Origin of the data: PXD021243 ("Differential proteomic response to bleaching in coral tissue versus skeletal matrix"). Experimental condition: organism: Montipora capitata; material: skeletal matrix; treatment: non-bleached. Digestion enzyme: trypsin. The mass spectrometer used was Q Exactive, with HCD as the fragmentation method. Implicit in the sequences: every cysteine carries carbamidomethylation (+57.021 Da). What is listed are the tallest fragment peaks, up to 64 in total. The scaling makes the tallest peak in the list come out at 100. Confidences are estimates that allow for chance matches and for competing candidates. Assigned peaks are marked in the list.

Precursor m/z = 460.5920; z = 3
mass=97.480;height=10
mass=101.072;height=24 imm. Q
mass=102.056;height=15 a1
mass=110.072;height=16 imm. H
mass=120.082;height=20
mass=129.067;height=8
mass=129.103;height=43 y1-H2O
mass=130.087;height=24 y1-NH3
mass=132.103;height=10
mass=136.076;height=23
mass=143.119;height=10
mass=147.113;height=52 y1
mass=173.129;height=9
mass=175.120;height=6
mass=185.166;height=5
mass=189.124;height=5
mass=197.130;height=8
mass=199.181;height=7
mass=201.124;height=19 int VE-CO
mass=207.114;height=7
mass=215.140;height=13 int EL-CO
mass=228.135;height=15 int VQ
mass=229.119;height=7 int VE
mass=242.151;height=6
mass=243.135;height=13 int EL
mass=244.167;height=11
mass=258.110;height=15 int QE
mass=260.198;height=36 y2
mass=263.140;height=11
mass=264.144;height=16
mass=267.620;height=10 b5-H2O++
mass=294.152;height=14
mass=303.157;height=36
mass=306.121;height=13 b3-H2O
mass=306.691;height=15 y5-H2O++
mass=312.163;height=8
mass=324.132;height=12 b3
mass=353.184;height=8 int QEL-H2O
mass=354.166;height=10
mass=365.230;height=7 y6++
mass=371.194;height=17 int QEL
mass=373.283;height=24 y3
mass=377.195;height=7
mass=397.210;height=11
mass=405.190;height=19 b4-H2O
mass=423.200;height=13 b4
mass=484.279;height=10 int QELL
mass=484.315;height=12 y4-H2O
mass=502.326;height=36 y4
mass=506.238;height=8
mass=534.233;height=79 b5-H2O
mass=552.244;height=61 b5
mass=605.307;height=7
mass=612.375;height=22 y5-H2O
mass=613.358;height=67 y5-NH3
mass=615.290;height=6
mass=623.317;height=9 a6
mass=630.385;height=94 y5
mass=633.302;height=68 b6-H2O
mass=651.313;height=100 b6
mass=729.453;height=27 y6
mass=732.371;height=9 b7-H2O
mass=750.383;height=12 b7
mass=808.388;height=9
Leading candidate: EGHVEVVQELLK, firm
Modified residues: none
Formula: C61H102N16O20
Explained intensity: 78%
Bonds covered: 9 of 11
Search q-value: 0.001
Observed mass: 1378.754 Da
Residues whose order the peaks leave open: E1-H3